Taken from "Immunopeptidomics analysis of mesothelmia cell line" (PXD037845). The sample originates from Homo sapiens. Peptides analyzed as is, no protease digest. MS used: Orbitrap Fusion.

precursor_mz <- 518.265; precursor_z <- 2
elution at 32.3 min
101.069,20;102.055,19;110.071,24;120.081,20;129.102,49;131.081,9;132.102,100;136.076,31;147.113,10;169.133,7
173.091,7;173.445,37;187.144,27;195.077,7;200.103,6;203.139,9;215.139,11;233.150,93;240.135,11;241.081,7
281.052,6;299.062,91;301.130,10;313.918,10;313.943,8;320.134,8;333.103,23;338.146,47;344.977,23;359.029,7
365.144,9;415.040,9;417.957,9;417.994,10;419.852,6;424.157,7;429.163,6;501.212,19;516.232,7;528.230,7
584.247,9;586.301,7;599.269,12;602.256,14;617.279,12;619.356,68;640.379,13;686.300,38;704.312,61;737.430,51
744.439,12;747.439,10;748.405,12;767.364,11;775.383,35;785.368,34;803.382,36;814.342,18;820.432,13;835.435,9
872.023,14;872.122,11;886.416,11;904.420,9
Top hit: KEEETSVTI (prob. 99%)
Calculated mass: 1034.5132 Da
Bonds covered: 5 of 8
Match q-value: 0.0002
Protein: Sperm surface protein Sp17 (SPA17, Q15506)
Location: 95-103
Protein's organism: Homo sapiens
Neutral mass: 1034.515 Da
Order not fixed by the main ion series: K1-E4
Interpreted peaks:
| m/z | ion |
|---|---|
| 132.102 | y1+ |
| 233.150 | y2+ |
| 704.312 | b6+ |
| 686.300 | b6-H2O+ |
| 803.382 | b7+ |
| 775.383 | a7+ |
| 785.368 | b7-H2O+ |
| 102.055 | E immonium |
| 617.279 | b5+ |
| 599.269 | b5-H2O+ |
| 886.416 | b8-H2O+ |
| 240.135 | b2-H2O+ |
| 215.139 | y2-H2O+ |
| 904.420 | b8+ |
| 516.232 | b4+ |